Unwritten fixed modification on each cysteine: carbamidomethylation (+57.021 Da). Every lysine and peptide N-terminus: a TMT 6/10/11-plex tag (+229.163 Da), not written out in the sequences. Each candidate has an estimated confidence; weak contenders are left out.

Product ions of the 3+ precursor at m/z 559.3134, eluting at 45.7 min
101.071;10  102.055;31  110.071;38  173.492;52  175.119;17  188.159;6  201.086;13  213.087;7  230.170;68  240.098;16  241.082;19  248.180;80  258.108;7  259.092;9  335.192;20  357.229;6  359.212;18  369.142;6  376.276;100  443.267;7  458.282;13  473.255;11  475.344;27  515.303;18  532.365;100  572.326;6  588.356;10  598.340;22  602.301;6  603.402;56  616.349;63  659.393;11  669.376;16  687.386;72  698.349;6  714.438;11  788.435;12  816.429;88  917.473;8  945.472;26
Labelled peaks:
y1: 376.276
y2: 475.344
y3: 532.365
y4: 603.402
b1: 359.212
b2: 458.282
b3: 515.303
b4: 616.349
b5: 687.386
b6: 816.429
b7: 945.472
y5-NH3: 714.438
b4-H2O: 598.340
b5-H2O: 669.376
a4: 588.356
a5: 659.393
a6: 788.435
a7: 917.473
int(AE): 201.086
int(EQ-H2O): 240.098
int(EE-H2O): 241.082
int(EQ): 258.108
int(EE): 259.092
Imm-Q: 101.071
Imm-E: 102.055
intact tag: 230.170
Sequences that fit:
#1 EVGTAEEQAGVK - 0.99
Elemental formula: C66[13C]8H124N16[15N]2O25
Calculated monoisotopic mass: 1674.9194 Da
Mass error: -0.6 ppm
Share of listed intensity explained: 76%
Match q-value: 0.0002
Measured neutral mass: 1674.918 Da
Order not fixed by the main ion series: none

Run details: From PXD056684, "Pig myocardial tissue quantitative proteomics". The biological source of the sample is Sus scrofa domesticus. The sample: strain: Large White; material: myocardial tissue. Enzymatic digestion was performed using trypsin. The measurements used Orbitrap Fusion as the mass spectrometer and HCD for fragmentation.